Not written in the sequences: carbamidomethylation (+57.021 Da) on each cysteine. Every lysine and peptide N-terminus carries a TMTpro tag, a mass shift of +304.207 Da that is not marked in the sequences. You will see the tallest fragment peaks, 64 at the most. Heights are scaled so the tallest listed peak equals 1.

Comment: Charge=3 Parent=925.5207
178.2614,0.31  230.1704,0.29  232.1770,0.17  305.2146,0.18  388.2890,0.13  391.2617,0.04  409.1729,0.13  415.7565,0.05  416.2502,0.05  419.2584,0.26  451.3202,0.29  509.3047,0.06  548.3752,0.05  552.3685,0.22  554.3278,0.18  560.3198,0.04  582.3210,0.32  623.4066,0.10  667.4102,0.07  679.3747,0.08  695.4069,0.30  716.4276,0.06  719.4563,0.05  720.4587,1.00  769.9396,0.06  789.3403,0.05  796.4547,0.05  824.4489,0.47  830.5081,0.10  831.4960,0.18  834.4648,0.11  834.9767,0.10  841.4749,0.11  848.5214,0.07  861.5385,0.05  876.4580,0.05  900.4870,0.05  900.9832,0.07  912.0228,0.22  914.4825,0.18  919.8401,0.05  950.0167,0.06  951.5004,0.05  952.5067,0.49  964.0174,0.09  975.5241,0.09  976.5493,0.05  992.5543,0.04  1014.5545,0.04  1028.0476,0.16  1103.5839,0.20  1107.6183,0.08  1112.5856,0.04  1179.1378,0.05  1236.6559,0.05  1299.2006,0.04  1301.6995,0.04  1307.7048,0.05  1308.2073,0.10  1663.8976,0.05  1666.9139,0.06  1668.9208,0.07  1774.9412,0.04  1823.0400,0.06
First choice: NYLEQPGKECVQPATK, 0.99
Chemical formula: C104[13C]21H203N25[15N]6O36S
Calculated mass: 2773.5254 Da
Precursor error: +5.3 ppm
Share of listed intensity explained: 70%
Backbone bonds with an ion: 13 of 15
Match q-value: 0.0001
Residues the ladder does not order: P6-K8
Ion assignments: whole tag at 305.2146 | a1 at 391.2617 | y5-H2O++ at 415.7565 | y5-NH3++ at 416.2502 | b1 at 419.2584 | y1 at 451.3202 | y2 at 552.3685 | a2 at 554.3278 | b2 at 582.3210 | y3 at 623.4066 | a3 at 667.4102 | b3 at 695.4069 | PGKE internal at 716.4276 | y4 at 720.4587 | b8++ at 769.9396 | a4 at 796.4547 | b4 at 824.4489 | y5-H2O at 830.5081 | y5-NH3 at 831.4960 | b9++ at 834.4648 | y5 at 848.5214 | PGKEC internal at 876.4580 | y11++ at 912.0228 | b10++ at 914.4825 | precursor-NH3+++ at 919.8401 | b5 at 952.5067 | b11++ at 964.0174 | PGKECV internal at 975.5241 | b12++ at 1028.0476 | b14-NH3++ at 1103.5839 | y7 at 1107.6183 | y8 at 1236.6559 | y11 at 1823.0400

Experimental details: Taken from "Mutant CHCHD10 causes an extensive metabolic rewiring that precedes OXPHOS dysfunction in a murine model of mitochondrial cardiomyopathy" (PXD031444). Sampled organism(s): Mus musculus. Recorded for this sample: material: heart. The digest was prepared with trypsin. Measured on Orbitrap Fusion Lumos (HCD).